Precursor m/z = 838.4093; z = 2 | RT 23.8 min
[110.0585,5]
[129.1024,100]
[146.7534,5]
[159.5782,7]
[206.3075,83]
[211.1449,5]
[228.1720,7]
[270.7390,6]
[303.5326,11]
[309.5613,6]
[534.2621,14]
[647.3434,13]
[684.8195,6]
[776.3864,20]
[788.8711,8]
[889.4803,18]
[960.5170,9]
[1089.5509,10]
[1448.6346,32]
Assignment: VKDEDEAIEIANSSR [confident]
Mods: none
Chemical formula: C68H114N20O29
Calculated mass: 1674.8061 Da
Matched intensity: 37%
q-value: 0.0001
From protein: NADP-dependent glyceraldehyde-3-phosphate dehydrogenase (PFDSM3638_03760, A0A5C0XP32)
Organism: Pyrococcus furiosus
Observed mass: 1674.804 Da
Order not fixed by the main ion series: D3-D5, A11-R15
Ions assigned:
[110.0585,5] unassigned
[129.1024,100] unassigned
[146.7534,5] unassigned
[159.5782,7] unassigned
[206.3075,83] unassigned
[211.1449,5] b2-NH3
[228.1720,7] b2
[270.7390,6] unassigned
[303.5326,11] unassigned
[309.5613,6] unassigned
[534.2621,14] y5
[647.3434,13] y6
[684.8195,6] unassigned
[776.3864,20] y7
[788.8711,8] y14++
[889.4803,18] y8
[960.5170,9] y9
[1089.5509,10] y10
[1448.6346,32] y13

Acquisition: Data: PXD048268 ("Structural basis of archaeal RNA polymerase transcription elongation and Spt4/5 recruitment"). Species of origin: Pyrococcus furiosus. Structure-function study of archaeal RNA polymerase and Spt4/5 in Pyrococcus furiosus. Affinity purification-mass spectrometry compared His-tagged RNA polymerase (rpoD-tagged strain) pulldowns with a His-tag-only control strain to identify interacting proteins, four replicates each. Experimental condition: material: His-tag affinity eluate from cell lysate; genotype: His-tagged rpoD (RNA polymerase subunit D); treatment: pulldown bait: His-tagged RNA polymerase; time: 12 hours growth; medium: half-strength SME with yeast extract, peptone, pyruvate; setting: 95 °C, anaerobic. The digesting enzyme was trypsin. The instrument in this experiment was Q Exactive HF.